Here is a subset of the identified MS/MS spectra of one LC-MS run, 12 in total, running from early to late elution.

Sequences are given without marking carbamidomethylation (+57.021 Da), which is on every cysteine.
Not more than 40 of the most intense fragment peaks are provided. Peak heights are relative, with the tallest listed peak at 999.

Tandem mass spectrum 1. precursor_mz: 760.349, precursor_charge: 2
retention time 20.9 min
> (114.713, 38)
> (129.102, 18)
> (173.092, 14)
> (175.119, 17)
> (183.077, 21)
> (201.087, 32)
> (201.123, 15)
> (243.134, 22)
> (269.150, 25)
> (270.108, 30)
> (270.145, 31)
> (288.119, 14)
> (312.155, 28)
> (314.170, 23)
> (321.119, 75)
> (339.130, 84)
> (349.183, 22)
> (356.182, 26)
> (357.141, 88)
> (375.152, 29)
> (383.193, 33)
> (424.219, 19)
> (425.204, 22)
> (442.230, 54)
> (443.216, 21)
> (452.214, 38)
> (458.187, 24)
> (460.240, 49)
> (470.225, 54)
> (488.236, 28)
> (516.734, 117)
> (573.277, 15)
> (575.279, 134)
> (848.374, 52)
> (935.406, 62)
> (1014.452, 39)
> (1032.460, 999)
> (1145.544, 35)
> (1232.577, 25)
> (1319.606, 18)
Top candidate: EASSLPSSGEPESSR [confident, 99%]
Annotation: 173.092: a2; 175.119: y1; 183.077: b2-H2O; 201.087: b2; 201.123: int SL; 270.108: b3-H2O; 288.119: b3; 349.183: y3; 357.141: b4-H2O; 375.152: b4; 458.187: int PSSGE; 460.240: a5; 470.225: b5-H2O; 488.236: b5; 516.734: y10(2+); 573.277: y11(2+); 575.279: y5; 848.374: y8; 935.406: y9; 1014.452: y10-H2O; 1032.460: y10; 1145.544: y11; 1232.577: y12; 1319.606: y13

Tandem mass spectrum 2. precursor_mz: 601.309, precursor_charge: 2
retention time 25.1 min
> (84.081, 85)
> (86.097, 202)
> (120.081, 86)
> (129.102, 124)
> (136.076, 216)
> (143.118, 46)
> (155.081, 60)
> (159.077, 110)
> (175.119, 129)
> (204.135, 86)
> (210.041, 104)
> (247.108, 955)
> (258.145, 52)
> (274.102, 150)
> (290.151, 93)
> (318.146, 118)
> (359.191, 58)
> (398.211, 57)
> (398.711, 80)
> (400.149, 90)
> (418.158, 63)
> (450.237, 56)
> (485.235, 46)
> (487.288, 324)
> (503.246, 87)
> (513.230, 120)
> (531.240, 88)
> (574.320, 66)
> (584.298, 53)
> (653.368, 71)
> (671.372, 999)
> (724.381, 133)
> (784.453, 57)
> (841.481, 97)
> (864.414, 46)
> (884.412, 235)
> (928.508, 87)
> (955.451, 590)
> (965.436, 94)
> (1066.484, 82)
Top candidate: TGDSGLPSPSVGK [confident, 99%]
Annotation: 84.081: imm. K-NH3; 86.097: imm. L/I; 129.102: y1-H2O; 159.077: b2; 204.135: y2; 258.145: int SGL; 274.102: b3; 400.149: b5-H2O; 418.158: b5; 487.288: y5; 503.246: a6; 513.230: b6-H2O; 531.240: b6; 574.320: y6; 653.368: y7-H2O; 671.372: y7; 784.453: y8; 841.481: y9; 928.508: y10

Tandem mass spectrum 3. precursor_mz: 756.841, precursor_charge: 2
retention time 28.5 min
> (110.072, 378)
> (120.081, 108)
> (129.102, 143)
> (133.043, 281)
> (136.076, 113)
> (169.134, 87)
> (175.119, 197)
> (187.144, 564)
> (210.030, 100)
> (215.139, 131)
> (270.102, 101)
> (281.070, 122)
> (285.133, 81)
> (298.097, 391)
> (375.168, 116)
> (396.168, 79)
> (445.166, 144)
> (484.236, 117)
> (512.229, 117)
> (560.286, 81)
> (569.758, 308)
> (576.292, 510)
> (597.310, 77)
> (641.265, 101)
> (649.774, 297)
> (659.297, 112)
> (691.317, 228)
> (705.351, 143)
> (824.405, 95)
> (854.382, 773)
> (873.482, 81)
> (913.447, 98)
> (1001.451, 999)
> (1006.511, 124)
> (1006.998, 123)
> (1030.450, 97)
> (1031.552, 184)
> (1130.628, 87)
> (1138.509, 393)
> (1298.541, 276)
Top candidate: TICHFYDQCLR [confident, 99%]
Annotation: 110.072: imm. H; 120.081: imm. F; 133.043: imm. C(cam); 136.076: imm. Y; 175.119: y1; 187.144: a2; 215.139: b2; 270.102: int CH-CO; 285.133: int HF; 298.097: int CH; 375.168: b3; 445.166: int CHF; 484.236: a4; 512.229: b4; 569.758: y8(2+); 576.292: y4; 641.265: y9-NH3(2+); 649.774: y9(2+); 659.297: b5; 691.317: y5; 854.382: y6; 1001.451: y7; 1138.509: y8; 1298.541: y9

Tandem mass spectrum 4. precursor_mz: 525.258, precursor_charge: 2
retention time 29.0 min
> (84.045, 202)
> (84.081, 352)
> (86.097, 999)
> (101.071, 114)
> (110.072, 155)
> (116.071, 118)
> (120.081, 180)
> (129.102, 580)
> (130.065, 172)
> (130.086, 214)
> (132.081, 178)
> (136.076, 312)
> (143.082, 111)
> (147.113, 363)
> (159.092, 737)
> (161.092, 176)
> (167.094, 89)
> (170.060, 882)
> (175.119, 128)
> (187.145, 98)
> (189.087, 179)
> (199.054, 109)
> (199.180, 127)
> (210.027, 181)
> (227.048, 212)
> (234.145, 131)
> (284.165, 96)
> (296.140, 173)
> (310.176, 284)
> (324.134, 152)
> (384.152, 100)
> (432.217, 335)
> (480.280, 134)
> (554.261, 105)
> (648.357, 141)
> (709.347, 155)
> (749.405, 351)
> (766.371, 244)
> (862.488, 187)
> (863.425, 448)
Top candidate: WPGNDAVYK [confident, 99%]
Annotation: 84.081: imm. K-NH3; 129.102: y1-H2O; 130.086: y1-NH3; 136.076: imm. Y; 147.113: y1; 159.092: imm. W; 310.176: y2; 384.152: int PGND; 432.217: y8(2+); 480.280: y4; 709.347: y6; 766.371: y7; 863.425: y8

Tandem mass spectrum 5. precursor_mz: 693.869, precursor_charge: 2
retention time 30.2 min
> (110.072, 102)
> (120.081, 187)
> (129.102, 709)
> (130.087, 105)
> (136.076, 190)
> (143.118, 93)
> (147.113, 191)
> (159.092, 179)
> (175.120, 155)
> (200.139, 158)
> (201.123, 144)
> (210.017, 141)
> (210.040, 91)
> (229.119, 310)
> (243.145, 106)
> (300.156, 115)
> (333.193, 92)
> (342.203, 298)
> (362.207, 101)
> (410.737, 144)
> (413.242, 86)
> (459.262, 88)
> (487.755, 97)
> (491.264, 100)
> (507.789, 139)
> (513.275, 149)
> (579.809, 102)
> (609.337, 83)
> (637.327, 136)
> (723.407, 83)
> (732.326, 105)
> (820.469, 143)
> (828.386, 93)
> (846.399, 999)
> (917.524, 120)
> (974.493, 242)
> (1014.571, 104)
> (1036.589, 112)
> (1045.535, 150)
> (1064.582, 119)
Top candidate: IDLAKPEEASWK [confident, 99%]
Annotation: 129.102: y1-H2O; 130.087: y1-NH3; 147.113: y1; 159.092: imm. W; 200.139: int AK; 201.123: a2; 229.119: b2; 300.156: int DLA; 333.193: y2; 342.203: b3; 413.242: b4; 487.755: y8(2+); 491.264: y4; 579.809: y10(2+); 637.327: y11(2+); 732.326: y6-NH3; 828.386: y7-H2O; 846.399: y7; 974.493: y8; 1045.535: y9

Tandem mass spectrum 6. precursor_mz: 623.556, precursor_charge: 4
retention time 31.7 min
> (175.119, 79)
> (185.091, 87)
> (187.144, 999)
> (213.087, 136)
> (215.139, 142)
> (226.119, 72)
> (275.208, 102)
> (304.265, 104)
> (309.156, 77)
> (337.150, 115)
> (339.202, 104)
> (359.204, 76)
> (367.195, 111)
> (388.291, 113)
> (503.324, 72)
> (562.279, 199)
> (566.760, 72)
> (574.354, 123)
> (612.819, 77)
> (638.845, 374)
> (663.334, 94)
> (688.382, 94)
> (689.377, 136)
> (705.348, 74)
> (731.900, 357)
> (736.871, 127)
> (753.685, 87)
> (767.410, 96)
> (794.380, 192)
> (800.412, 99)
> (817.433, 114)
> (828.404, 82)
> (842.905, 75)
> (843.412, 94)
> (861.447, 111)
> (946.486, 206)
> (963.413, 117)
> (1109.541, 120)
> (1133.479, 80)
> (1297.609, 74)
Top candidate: TIQSEIQHEQSTYEQDADLKK [confident, 99%]
Annotation: 187.144: a2; 215.139: b2; 275.208: y2; 388.291: y3; 503.324: y4; 574.354: y5; 689.377: y6; 800.412: b7; 817.433: y7; 946.486: y8; 1109.541: y9; 1297.609: y11

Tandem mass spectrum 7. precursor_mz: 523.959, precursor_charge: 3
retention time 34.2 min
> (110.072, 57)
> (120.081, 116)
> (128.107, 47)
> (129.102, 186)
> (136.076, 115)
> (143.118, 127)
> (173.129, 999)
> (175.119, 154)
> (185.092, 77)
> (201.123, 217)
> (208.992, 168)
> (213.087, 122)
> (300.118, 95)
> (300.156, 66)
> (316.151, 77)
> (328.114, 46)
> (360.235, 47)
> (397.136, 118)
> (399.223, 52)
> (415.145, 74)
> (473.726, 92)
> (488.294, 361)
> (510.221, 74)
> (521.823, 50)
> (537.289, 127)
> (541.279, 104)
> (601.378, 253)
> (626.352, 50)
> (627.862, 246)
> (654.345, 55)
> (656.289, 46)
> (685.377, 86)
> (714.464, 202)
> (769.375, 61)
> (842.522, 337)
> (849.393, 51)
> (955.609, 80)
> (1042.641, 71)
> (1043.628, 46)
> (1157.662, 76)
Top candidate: SIDPDSIQLIGAGKR [confident, 99%]
Annotation: 173.129: a2; 175.119: y1; 185.092: int DP-CO; 201.123: b2; 213.087: int DP; 300.118: int PDS; 316.151: b3; 328.114: int DPD; 360.235: y3; 415.145: int DPDS; 488.294: y5; 510.221: b5-H2O; 521.823: y10(2+); 601.378: y6; 627.862: y12(2+); 654.345: int PDSIQL; 685.377: y13(2+); 714.464: y7; 842.522: y8; 955.609: y9; 1042.641: y10; 1157.662: y11

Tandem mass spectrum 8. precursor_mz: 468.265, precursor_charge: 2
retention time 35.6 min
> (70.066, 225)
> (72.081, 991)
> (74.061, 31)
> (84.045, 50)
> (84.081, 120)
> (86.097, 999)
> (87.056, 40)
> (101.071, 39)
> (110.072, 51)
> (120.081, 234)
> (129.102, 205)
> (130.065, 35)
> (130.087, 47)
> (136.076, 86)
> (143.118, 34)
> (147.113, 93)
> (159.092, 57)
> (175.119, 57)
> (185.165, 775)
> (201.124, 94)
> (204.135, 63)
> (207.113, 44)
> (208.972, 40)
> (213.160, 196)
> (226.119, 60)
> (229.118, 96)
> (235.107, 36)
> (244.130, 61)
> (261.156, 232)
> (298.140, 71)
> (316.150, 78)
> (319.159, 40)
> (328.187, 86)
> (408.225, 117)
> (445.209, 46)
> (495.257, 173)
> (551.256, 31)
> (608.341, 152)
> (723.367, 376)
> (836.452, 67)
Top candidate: VLDLSFNK [confident, 99%]
Annotation: 72.081: imm. V; 84.081: imm. K-NH3; 86.097: imm. L/I; 87.056: imm. N; 120.081: imm. F; 129.102: y1-H2O; 130.087: y1-NH3; 147.113: y1; 185.165: a2; 201.124: int LS; 207.113: int SF-CO; 213.160: b2; 229.118: int LD; 235.107: int SF; 244.130: y2-NH3; 261.156: y2; 298.140: int DLS-H2O; 316.150: int DLS; 328.187: b3; 408.225: y3; 495.257: y4; 608.341: y5; 723.367: y6; 836.452: y7

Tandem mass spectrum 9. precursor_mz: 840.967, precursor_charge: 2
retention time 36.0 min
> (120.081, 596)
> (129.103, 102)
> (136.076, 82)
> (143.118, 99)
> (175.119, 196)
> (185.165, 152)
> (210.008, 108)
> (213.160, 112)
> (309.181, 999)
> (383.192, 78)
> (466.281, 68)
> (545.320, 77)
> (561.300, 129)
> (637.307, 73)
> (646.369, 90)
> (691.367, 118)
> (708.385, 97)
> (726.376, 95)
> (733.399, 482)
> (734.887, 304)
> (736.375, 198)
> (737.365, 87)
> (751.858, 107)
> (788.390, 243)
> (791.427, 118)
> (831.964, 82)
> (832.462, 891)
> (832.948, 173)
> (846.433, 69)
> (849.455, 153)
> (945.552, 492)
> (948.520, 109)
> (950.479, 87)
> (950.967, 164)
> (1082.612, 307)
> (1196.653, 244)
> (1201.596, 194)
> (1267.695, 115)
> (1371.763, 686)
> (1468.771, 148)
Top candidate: VLSNANHLVSTALWR [confident, 99%]
Annotation: 175.119: y1; 185.165: a2; 213.160: b2; 545.320: y4; 646.369: y5; 691.367: y12(2+); 726.376: y13-NH3(2+); 733.399: y6; 734.887: y13(2+); 736.375: b7; 791.427: y14(2+); 831.964: p-H2O(2+); 832.462: y7; 849.455: b8; 945.552: y8; 948.520: b9; 1082.612: y9; 1196.653: y10; 1267.695: y11; 1468.771: y13

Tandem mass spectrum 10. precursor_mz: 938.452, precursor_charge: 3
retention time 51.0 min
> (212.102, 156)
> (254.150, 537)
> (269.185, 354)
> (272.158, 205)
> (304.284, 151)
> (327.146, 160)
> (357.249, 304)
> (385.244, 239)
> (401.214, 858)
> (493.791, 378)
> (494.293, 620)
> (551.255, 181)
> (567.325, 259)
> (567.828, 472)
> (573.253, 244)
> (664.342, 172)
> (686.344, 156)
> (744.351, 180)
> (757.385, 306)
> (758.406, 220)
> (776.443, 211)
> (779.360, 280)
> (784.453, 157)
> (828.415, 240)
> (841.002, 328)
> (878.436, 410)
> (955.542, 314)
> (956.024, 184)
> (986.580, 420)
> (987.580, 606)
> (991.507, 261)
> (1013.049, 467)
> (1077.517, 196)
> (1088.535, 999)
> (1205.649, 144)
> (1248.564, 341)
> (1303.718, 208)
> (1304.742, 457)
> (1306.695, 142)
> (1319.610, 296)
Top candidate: VTAIPEGFTTFASTAACPYAAIGDPER [fairly confident, 90%]
Annotation: 254.150: b3-H2O; 272.158: b3; 357.249: a4; 385.244: b4; 401.214: y3; 573.253: y5; 686.344: y6; 757.385: y7; 828.415: y8; 1088.535: y10; 1248.564: y11; 1319.610: y12

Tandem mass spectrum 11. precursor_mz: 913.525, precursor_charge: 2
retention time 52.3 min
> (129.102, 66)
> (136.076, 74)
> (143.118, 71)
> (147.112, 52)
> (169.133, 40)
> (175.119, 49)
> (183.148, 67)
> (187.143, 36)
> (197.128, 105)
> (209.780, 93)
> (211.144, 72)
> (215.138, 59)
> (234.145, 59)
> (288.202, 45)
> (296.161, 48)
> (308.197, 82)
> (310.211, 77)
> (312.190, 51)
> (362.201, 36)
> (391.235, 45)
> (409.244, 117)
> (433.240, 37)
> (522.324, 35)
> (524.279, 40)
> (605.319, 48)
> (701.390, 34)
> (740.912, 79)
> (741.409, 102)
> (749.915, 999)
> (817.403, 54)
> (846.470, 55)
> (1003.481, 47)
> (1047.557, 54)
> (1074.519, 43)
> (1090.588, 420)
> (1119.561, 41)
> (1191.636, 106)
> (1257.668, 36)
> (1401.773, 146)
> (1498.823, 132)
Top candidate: ITLPPLTPFGALTAAGASK [confident, 99%]
Annotation: 129.102: y1-H2O; 147.112: y1; 183.148: int LP-CO; 187.143: a2; 197.128: b2-H2O; 211.144: int LP; 215.138: b2; 234.145: y2; 308.197: int LPP; 310.211: b3-H2O; 312.190: int TLP; 362.201: y4; 409.244: int TLPP; 433.240: y5; 522.324: b5; 605.319: y7; 701.390: y15(2+); 740.912: y16-H2O(2+); 741.409: y16-NH3(2+); 749.915: y16(2+); 846.470: y10; 1090.588: y12; 1191.636: y13; 1401.773: y15; 1498.823: y16

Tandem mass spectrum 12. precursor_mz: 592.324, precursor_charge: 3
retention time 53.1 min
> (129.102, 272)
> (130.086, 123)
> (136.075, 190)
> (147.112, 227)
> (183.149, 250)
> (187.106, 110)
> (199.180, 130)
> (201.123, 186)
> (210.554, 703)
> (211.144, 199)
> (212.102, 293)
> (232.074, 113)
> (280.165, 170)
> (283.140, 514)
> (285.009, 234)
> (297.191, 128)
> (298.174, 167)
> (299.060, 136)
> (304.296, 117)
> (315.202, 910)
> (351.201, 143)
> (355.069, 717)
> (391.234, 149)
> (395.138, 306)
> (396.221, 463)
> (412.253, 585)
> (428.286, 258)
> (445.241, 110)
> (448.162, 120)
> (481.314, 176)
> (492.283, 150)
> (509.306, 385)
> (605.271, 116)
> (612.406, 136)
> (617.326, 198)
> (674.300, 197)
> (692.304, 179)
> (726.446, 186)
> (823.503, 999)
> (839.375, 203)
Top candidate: CAYPLSFIPNALLPAK [confident, 99%]
Annotation: 129.102: y1-H2O; 130.086: y1-NH3; 136.075: imm. Y; 147.112: y1; 183.149: int PL-CO; 201.123: y2-NH3; 211.144: int PL; 212.102: int PN; 232.074: b2; 283.140: int PNA; 297.191: y3-H2O; 298.174: y3-NH3; 315.202: y3; 395.138: b3; 396.221: int IPNA; 412.253: y8(2+); 428.286: y4; 445.241: int AYPL; 509.306: int PNALL; 605.271: b5; 612.406: y6; 674.300: b6-H2O; 692.304: b6; 726.446: y7; 823.503: y8; 839.375: b7

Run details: Taxon: Toxoplasma gondii GT1. Recorded for this sample: material: tachyzoites. Digestion of the proteins employed trypsin. Tandem mass spectra were obtained on Q Exactive.